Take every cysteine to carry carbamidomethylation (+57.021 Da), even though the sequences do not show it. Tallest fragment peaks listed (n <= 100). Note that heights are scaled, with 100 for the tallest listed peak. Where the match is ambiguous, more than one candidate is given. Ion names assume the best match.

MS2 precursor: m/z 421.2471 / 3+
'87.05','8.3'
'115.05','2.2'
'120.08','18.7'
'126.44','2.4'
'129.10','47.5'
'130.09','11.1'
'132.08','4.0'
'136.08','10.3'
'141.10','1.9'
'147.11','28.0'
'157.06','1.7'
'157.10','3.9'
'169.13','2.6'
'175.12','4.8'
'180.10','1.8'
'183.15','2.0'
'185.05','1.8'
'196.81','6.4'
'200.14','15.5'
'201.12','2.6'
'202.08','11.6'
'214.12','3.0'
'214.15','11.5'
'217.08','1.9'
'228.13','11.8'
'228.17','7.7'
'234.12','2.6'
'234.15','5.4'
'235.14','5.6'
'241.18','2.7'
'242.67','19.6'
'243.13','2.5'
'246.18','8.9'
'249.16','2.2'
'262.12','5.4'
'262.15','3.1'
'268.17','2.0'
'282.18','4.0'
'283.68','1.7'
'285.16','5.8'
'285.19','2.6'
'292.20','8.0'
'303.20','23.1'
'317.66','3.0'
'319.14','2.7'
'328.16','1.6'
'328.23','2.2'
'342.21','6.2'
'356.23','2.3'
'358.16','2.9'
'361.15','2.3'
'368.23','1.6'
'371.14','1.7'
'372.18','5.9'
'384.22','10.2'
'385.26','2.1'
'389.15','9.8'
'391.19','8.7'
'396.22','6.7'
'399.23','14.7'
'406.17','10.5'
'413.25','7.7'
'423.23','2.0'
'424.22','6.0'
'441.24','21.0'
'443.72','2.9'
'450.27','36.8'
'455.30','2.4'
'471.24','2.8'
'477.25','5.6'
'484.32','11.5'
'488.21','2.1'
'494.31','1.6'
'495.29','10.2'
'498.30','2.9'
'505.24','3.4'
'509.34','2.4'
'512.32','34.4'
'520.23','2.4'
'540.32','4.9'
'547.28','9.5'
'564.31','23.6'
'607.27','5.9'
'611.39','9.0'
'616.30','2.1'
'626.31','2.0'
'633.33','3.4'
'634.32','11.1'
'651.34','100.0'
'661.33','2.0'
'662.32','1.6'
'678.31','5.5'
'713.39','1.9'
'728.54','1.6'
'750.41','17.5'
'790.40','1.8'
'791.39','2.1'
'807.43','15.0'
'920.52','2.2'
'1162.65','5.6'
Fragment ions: y1 +K at 147.11 | y2 +V at 246.18 | y3 +G at 303.20 | y4 +F at 450.27 | y5 +N at 564.31 | y6 +S at 651.34 | y7 +V at 750.41 | y8 +G at 807.43 | y9 +I at 920.52 | y11 +KN at 1162.65 | b2 +VK at 228.17 | b3 +N at 342.21 | b4 +I at 455.30 | b5 +G at 512.32 | b6 +V at 611.39 | y1-H2O at 129.10 | y1-NH3 at 130.09 | y3-H2O at 285.19 | y5-NH3 at 547.28 | y6-H2O at 633.33 | y6-NH3 at 634.32 | y6-NH3 2+ at 317.66 | y8-NH3 at 790.40 | b5-H2O at 494.31 | b5-NH3 at 495.29 | a5 at 484.32 | int(GV) at 157.10 | int(NI-CO) at 200.14 | int(SN) at 202.08 | int(NI) at 228.13 | int(NF-CO) at 234.12 | int(NF) at 262.12 | int(NIG) at 285.16 | int(NFG) at 319.14 | int(KNI) at 356.23 | int(NIGV) at 384.22 | int(SNFG) at 406.17 | int(KNIG) at 413.25 | immonium N at 87.05 | immonium F at 120.08
Putative peptide: VKNIGVSNFGVK
ID confidence: 99%
Modified residues: none; Calculated mass: 1260.7190 Da; Mass error: +0.4 ppm; Source protein: NADP-dependent oxidoreductase domain-containing protein (SMACR_01090, A0A8S8ZGU4); Taxon: Sordaria macrospora; Observed mass: 1260.719 Da

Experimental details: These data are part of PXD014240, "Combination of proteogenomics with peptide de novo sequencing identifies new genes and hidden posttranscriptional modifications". Species of origin: Sordaria macrospora. Experimental condition: strain: R19027 (wild type); genotype: wild type; genome: PRJNA391581; material: mycelium; time: 7 days; medium: BMM liquid medium; method: trypsin digestion, pH 8. The sample was digested using trypsin.